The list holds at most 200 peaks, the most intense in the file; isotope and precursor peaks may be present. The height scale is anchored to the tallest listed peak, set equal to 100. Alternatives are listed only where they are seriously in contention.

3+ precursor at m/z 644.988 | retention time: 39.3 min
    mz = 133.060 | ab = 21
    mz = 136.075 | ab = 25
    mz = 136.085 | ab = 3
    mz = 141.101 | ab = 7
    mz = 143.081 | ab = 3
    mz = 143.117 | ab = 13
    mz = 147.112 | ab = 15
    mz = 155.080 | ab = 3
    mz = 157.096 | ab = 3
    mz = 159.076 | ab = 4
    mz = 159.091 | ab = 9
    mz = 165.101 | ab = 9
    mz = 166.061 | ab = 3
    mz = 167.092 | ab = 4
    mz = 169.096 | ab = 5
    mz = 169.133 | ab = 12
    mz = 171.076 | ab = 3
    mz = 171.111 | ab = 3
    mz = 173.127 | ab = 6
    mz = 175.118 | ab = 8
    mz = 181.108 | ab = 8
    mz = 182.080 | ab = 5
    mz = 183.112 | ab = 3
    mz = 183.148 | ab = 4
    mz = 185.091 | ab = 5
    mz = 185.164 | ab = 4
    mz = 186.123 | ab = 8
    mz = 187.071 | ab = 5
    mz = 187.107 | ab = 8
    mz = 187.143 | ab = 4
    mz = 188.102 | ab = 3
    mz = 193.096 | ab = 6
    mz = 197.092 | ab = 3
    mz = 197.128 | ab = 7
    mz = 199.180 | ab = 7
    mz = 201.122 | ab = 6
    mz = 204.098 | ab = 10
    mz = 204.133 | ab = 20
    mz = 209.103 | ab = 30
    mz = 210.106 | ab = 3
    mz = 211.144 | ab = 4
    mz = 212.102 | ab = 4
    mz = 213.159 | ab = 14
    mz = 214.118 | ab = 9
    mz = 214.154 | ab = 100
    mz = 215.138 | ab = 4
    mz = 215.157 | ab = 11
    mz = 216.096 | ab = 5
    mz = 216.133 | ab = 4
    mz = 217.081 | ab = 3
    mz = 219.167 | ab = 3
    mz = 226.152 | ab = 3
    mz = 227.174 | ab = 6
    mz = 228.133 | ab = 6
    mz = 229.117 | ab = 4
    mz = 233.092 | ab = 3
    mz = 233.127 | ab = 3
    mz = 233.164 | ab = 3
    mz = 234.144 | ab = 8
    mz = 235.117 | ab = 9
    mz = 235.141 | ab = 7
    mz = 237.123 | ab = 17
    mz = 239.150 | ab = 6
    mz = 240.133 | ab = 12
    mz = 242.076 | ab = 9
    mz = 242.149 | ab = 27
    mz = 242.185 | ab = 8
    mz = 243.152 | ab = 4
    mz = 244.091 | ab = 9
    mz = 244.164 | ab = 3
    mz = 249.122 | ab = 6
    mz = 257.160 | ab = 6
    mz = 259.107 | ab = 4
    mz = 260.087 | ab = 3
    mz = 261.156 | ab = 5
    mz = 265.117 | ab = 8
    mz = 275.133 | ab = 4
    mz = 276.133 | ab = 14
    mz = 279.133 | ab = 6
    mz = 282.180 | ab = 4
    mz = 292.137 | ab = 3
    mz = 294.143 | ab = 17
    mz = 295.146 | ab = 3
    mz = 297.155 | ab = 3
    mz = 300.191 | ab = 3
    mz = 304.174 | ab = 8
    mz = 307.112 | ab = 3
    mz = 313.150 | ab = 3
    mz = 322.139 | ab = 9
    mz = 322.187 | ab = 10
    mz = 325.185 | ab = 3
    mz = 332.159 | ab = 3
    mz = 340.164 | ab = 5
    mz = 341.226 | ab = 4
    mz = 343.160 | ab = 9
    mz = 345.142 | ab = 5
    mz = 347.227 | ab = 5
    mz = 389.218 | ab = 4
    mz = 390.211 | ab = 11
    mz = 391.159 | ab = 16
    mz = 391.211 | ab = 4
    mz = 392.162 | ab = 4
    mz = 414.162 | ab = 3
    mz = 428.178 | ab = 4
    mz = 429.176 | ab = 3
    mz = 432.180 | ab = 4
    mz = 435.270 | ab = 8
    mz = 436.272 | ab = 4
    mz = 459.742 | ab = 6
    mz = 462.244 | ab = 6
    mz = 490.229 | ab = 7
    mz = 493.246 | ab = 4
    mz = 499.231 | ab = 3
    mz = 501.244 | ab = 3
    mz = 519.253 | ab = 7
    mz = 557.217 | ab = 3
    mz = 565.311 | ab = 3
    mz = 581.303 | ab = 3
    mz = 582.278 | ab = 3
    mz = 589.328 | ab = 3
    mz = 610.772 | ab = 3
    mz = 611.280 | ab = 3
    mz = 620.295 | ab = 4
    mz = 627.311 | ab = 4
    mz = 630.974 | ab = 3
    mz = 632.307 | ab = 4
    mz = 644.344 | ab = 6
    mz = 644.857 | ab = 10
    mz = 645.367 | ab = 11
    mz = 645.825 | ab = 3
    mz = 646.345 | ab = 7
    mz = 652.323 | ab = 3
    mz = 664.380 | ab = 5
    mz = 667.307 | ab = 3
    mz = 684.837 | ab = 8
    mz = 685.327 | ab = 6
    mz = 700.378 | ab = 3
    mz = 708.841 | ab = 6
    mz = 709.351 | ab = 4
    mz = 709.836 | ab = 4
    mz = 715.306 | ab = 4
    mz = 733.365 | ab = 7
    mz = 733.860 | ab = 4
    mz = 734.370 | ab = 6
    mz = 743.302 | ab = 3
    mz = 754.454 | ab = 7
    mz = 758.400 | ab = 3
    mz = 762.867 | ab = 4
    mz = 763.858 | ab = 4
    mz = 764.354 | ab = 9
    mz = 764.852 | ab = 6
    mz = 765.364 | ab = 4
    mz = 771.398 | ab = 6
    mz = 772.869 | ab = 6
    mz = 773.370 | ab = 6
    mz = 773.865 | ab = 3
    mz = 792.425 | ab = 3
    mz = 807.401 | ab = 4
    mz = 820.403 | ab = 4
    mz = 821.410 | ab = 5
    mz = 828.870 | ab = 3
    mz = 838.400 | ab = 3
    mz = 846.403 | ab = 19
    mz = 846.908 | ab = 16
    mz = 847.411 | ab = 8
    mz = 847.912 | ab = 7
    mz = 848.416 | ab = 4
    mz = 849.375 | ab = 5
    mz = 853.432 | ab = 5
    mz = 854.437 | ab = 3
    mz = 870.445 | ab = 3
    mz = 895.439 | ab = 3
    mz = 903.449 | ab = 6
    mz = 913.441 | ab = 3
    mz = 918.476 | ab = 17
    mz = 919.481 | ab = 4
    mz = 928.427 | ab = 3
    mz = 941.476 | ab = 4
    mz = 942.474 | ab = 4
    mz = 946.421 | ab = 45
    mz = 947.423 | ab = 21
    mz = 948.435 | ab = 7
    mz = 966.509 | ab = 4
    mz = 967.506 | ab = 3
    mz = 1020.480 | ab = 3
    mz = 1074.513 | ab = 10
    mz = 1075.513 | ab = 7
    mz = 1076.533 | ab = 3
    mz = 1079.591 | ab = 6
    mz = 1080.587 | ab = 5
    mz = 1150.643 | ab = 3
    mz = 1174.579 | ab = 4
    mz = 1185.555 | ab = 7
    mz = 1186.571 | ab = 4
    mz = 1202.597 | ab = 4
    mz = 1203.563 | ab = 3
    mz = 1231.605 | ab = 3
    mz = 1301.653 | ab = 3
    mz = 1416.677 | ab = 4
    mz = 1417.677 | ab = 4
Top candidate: [Carbamidomethyl]-ALFQDVQKPSQDEWGK (65%)
Ions assigned: y1 +K 147.112, y2 +G 204.133, y3 +W 390.211, y4 +E 519.253, y7 +SQD 849.375, y8 +P 946.421, y9 +K 1074.513, y11 +VQ 1301.653, y12 +D 1416.677, y12^2+ 708.841, y13^2+ +Q 772.869, y14^2+ +F 846.403, b2 +[Carbamidomethyl]-AL 242.149, b3 +F 389.218, b5 +QD 632.307, y2-H2O 186.123, y2-NH3 187.107, y4-H2O 501.244, y8-H2O 928.427, y10-NH3 1185.555, y13-NH3^2+ 764.354, b13-NH3^2+ 763.858, a2 214.154, internal PSQ 313.150, internal QDV 343.160, internal FQD 391.159, internal PSQD 428.178, internal FQDV 490.229, internal PSQDE 557.217, internal PSQDEW 743.302, W immonium 159.091, a2 M+1 215.157, b2 M+1 243.152, y3 M+1 391.211, internal FQD M+1 392.162, y13-NH3^2+ M+1 764.852, y13^2+ M+1 773.370, y14^2+ M+1 846.908, y14^2+ M+2 847.411, y14^2+ M+3 847.912, y8 M+1 947.423, y8 M+2 948.435, y9 M+1 1075.513, y12 M+1 1417.677

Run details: The sample: material: lung. Digestion of the proteins employed trypsin. The fragmentation method was HCD.